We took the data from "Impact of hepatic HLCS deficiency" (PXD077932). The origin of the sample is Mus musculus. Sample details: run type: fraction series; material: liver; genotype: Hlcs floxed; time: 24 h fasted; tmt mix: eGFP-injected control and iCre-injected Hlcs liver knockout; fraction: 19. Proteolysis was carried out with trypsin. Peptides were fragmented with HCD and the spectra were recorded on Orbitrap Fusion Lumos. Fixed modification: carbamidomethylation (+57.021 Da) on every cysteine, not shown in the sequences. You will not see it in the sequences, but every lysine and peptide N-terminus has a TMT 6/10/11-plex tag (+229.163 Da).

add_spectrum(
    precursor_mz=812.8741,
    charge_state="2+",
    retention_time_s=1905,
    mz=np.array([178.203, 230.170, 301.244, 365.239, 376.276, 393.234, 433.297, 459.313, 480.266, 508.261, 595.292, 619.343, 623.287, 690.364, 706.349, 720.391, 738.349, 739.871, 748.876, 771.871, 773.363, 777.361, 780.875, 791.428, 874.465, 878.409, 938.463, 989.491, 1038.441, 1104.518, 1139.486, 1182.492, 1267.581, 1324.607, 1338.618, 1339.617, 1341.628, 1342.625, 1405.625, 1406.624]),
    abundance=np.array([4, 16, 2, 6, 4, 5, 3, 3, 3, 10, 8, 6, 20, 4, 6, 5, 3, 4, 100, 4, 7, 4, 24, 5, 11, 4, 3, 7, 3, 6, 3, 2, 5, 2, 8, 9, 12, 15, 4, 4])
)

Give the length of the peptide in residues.
Length: 9 residues.

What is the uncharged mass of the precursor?
The neutral mass is 1623.734 Da, from (m/z − 1.00728) × 2.

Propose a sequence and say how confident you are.
YDDM(ox)ATCM(ox)K
Confidence: 99%
Other candidates: nothing close

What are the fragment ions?
230.170 tag ion | 365.239 a1+ | 376.276 y1+ | 393.234 b1+ | 459.313 y2-CH4SO+ | 480.266 a2+ | 508.261 b2+ | 595.292 a3+ | 619.343 y3-CH4SO+ | 623.287 b3+ | 720.391 y4-CH4SO+ | 777.361 b5-CH4SO+ | 780.875 precursor-CH4SO++ | 791.428 y5-CH4SO+ | 878.409 b6-CH4SO+ | 938.463 y6-CH4SO+ | 1038.441 b7-CH4SO+